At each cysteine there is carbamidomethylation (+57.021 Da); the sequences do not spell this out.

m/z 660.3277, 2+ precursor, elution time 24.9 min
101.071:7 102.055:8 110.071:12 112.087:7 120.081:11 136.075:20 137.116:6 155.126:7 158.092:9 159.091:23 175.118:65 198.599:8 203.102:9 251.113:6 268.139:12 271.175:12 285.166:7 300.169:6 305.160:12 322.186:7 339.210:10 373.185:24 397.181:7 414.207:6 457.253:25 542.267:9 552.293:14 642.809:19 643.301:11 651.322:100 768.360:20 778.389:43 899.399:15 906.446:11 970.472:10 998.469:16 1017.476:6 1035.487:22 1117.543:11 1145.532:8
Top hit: QREQPEMVFR, firm
Mods: none
Formula: C56H90N18O17S
Error: -3.3 ppm
Explained intensity: 69%
Species: Homo sapiens
Neutral mass: 1318.641 Da
Annotated peaks:
101.071 → a1
102.055 → imm. E
112.087 → imm. R-17
120.081 → imm. F
158.092 → y1-17
175.118 → y1
268.139 → b2-17
285.166 → b2
305.160 → y2-17
322.186 → y2
397.181 → b3-17
414.207 → b3
542.267 → b4
552.293 → y4
651.322 → precursor-18(2+)
768.360 → b6
778.389 → y6
899.399 → b7
906.446 → y7
970.472 → a8
998.469 → b8
1017.476 → y8-18
1035.487 → y8
1117.543 → a9
1145.532 → b9

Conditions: Organism: Homo sapiens. Sample conditions: strain: HEK293; material: cells; extract: total proteome; method: SILAC labelling; fraction: 05. Enzyme used for proteolysis: trypsin. Peptides were fragmented with HCD.